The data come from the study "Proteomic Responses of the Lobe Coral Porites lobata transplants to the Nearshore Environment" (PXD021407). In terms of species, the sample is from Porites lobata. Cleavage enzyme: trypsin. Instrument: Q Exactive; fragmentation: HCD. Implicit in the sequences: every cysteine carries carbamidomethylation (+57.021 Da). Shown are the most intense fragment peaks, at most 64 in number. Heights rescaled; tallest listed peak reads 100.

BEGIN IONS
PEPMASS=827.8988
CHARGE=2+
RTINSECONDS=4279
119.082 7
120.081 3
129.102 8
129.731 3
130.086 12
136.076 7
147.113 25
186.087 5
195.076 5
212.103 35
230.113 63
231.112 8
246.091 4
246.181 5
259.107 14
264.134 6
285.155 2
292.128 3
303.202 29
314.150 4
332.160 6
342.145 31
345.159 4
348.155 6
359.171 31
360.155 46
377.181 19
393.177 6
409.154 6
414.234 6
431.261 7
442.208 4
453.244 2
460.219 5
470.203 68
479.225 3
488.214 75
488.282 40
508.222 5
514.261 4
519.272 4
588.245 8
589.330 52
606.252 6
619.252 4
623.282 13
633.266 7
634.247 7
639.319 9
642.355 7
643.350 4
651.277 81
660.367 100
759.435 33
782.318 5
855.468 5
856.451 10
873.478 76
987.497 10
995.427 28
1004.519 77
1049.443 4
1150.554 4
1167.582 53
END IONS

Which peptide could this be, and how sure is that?
[-17.0265]-QFTQYMNVATGQGVK 99%

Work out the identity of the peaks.
660.367 (y7), 651.277 (b5), 1004.519 (y10), 873.478 (y9), 488.214 (b4), 470.203 (b4-H2O), 230.113 (TQ internal), 1167.582 (y11), 589.330 (y6), 360.155 (b3), 488.282 (y5), 212.103 (TQ-H2O internal), 759.435 (y8), 342.145 (b3-H2O), 359.171 (FTQ-H2O internal), 303.202 (y3), 995.427 (b8), 147.113 (y1), 377.181 (FTQ internal), 259.107 (b2), 623.282 (a5), 130.086 (y1-NH3), 856.451 (y9-NH3), 987.497 (y10-NH3), 639.319 (y12-H2O^2+), 129.102 (y1-H2O), 231.112 (a2), 136.076 (imm Y), 633.266 (b5-H2O), 642.355 (y7-H2O), 431.261 (y4), 634.247 (b5-NH3), 393.177 (TQY internal), 409.154 (YMN internal), 414.234 (y4-NH3), 332.160 (a3), 264.134 (QY-CO internal), 460.219 (a4), 782.318 (b6), 508.222 (YMNV internal), 186.087 (GQ internal), 246.181 (y2), 855.468 (y9-H2O), 1150.554 (y11-NH3), 345.159 (MNV internal), 1049.443 (b9-NH3), 246.091 (MN internal), 120.081 (imm F), 292.128 (QY internal), 285.155 (NVA internal)

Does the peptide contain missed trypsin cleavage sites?
It has none.